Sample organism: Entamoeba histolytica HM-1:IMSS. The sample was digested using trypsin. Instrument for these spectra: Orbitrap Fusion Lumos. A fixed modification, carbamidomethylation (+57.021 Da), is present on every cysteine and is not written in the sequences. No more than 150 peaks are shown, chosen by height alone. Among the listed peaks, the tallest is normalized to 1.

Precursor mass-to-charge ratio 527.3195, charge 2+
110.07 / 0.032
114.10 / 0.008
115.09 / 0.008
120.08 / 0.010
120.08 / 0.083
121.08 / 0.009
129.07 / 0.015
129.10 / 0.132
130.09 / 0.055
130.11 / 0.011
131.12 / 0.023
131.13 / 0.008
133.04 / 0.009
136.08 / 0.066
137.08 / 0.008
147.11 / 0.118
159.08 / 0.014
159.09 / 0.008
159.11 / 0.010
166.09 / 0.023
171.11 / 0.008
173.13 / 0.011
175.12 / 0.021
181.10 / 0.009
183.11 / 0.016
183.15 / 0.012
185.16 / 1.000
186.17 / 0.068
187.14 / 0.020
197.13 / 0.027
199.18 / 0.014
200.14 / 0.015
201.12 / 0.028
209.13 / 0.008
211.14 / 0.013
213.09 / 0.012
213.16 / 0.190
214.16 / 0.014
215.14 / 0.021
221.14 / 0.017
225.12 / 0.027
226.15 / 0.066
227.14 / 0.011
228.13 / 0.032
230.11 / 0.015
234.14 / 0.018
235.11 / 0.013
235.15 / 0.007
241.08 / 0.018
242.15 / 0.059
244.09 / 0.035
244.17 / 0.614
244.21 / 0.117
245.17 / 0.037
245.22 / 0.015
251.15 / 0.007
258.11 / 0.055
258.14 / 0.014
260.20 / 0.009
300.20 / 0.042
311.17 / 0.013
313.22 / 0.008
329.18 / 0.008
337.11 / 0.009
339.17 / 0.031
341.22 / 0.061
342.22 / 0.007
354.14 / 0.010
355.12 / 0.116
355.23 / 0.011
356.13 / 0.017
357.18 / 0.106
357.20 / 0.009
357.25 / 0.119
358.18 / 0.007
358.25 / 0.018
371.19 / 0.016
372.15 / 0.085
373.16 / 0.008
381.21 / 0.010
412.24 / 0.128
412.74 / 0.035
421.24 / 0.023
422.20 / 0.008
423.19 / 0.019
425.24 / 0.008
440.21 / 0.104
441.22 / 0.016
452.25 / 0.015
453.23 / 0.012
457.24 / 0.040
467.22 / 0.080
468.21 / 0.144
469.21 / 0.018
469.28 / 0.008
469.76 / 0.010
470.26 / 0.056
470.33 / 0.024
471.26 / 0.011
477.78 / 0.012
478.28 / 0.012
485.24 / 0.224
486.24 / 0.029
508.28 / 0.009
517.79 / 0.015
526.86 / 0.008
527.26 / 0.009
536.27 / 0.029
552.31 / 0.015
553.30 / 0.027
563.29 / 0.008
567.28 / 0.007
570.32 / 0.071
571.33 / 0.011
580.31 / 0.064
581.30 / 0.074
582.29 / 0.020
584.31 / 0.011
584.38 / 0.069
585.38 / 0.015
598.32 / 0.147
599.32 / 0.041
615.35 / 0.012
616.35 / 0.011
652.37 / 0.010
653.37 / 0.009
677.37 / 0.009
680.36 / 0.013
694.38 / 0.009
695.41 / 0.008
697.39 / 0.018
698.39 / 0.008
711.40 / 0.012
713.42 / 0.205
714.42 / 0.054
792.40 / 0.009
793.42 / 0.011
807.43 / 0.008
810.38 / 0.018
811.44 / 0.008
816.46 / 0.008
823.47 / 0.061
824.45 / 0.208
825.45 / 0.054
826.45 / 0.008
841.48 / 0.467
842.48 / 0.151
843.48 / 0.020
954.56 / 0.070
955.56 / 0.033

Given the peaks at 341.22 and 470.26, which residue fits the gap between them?
Here the gap is 129.04, a match for glutamate (E) with its residue mass of 129.04.

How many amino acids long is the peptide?
The peptide has 9 residues.

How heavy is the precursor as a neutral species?
It is 1052.624 Da, since (m/z − 1.00728) × 2 gives that value.

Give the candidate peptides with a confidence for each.
#1 VIQENLLPK 0.99

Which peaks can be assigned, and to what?
y1 147.11
y2 244.17
y3 357.25
y4 470.33
y5 584.38
y6 713.42
y7 841.48
y7^2 421.24
y8 954.56
y8^2 477.78
b2 213.16
b3 341.22
b4 470.26
b6 697.39
y1-18 129.10
y1-17 130.09
y2-18 226.15
y2-17 227.14
y6-18 695.41
y7-18 823.47
y7-17 824.45
y7-18^2 412.24
b4-18 452.25
b4-17 453.23
b5-17 567.28
b6-17 680.36
a2 185.16
a3 313.22
internal-LP-28 183.15
internal-NL-28 200.14
internal-LP 211.14
internal-NL 228.13
internal-QE-28 230.11
internal-IQ 242.15
internal-EN 244.09
internal-QE 258.11
internal-ENL-18 339.17
internal-QEN-18 354.14
internal-ENL 357.18
internal-IQE 371.19
internal-QEN 372.15
internal-IQEN 485.24
y1-18 isotope 130.11
a2 isotope 186.17
b2 isotope 214.16
y2 isotope 245.17
b3 isotope 342.22
internal-ENL isotope 358.18
y3 isotope 358.25
internal-QEN isotope 373.16
y7-18^2 isotope 412.74
b4 isotope 471.26
y8^2 isotope 478.28
internal-IQEN isotope 486.24
y5 isotope 585.38
b6 isotope 698.39
y6 isotope 714.42
y7-17 isotope 825.45
y7-17 2nd isotope 826.45
y7 isotope 842.48
y7 2nd isotope 843.48
y8 isotope 955.56

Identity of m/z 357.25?
m/z 357.25 corresponds to y3, i.e. the last 3 residues (LPK), charge 1+.